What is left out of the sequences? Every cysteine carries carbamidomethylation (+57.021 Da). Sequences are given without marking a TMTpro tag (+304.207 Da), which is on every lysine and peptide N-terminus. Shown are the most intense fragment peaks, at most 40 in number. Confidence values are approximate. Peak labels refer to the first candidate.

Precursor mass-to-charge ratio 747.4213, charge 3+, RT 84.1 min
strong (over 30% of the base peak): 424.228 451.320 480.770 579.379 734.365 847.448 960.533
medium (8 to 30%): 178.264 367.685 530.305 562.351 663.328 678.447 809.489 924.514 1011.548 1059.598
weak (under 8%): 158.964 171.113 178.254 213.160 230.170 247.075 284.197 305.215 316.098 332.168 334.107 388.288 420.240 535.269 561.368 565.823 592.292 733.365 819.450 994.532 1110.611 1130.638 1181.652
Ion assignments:
* 451.320 = y1
* 579.379 = y2
* 678.447 = y3
* 809.489 = y4
* 924.514 = y5
* 1011.548 = y6
* 1110.611 = y7
* 1181.652 = y8
* 420.240 = b1
* 535.269 = b2
* 592.292 = b3
* 663.328 = b4
* 734.365 = b5
* 847.448 = b6
* 960.533 = b7
* 1059.598 = b8
* 1130.638 = b9
* 561.368 = y2-H2O
* 562.351 = y2-NH3
* 819.450 = a6
* 171.113 = internal-VA
* 213.160 = internal-LV
* 247.075 = internal-N(+0.98)M
* 284.197 = internal-LVA
* 316.098 = internal-SN(+0.98)M-H2O
* 334.107 = internal-SN(+0.98)M
* 305.215 = whole tag
Candidate: DDGAAILVAVSN(+0.98)MVQK, 99%
Monoisotopic mass: 2239.2379 Da | Intensity explained: 73% | Cleavages seen: 15 of 15 | Protein match: NADH-ubiquinone oxidoreductase 75 kDa subunit, mitochondrial (Ndufs1, Q91VD9) | Protein positions: 484-499 | Protein's organism: Mus musculus | Residues whose order the peaks leave open: none

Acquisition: Organism: Mus musculus. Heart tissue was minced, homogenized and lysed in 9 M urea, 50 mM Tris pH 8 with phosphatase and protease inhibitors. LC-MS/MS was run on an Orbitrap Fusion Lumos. Conditions of this sample: material: heart. The proteins were cleaved with trypsin. These are HCD spectra acquired on Orbitrap Fusion Lumos.